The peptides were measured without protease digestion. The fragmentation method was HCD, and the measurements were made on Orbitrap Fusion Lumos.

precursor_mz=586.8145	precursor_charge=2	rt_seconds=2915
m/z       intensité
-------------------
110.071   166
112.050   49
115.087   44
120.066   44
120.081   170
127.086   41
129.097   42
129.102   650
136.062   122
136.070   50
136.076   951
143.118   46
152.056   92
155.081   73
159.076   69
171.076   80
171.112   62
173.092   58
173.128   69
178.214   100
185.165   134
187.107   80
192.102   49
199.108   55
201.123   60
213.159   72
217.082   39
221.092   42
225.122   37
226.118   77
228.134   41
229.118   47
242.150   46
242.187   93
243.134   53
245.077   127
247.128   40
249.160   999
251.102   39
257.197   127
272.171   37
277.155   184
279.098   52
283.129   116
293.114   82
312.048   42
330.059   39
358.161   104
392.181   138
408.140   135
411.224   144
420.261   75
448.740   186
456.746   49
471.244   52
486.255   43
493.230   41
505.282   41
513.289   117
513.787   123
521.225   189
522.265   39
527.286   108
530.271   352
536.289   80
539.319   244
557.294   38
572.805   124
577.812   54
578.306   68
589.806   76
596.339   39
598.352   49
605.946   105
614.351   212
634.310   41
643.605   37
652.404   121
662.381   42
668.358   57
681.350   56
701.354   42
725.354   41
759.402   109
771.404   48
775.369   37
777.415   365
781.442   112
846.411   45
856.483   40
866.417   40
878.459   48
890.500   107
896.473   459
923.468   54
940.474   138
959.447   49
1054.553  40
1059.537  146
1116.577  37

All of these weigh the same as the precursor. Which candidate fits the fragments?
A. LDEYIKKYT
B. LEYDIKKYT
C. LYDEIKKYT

The answer is C. The b and y ion matches total 13 for A, 12 for B and 16 for C.

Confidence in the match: very high, 99%
Peak annotations: 120.066 (y1) | 136.076 (imm. Y) | 217.082 (int(DE-CO)) | 225.122 (int(EI-H2O)) | 242.187 (int(IK)) | 243.134 (int(EI)) | 245.077 (int(DE)) | 249.160 (a2) | 251.102 (int(YD-CO)) | 257.197 (int(KK)) | 277.155 (b2) | 279.098 (int(YD)) | 283.129 (y2) | 358.161 (int(DEI)) | 392.181 (b3) | 408.140 (int(YDE)) | 411.224 (y3) | 420.261 (int(KKY)) | 448.740 (y7++) | 486.255 (int(DEIK)) | 493.230 (a4) | 521.225 (b4) | 527.286 (b8++) | 530.271 (y8++) | 539.319 (y4) | 577.812 (precursor-H2O++) | 578.306 (precursor-NH3++) | 634.310 (b5) | 652.404 (y5) | 781.442 (y6) | 878.459 (y7-H2O) | 890.500 (b7) | 896.473 (y7) | 1059.537 (y8)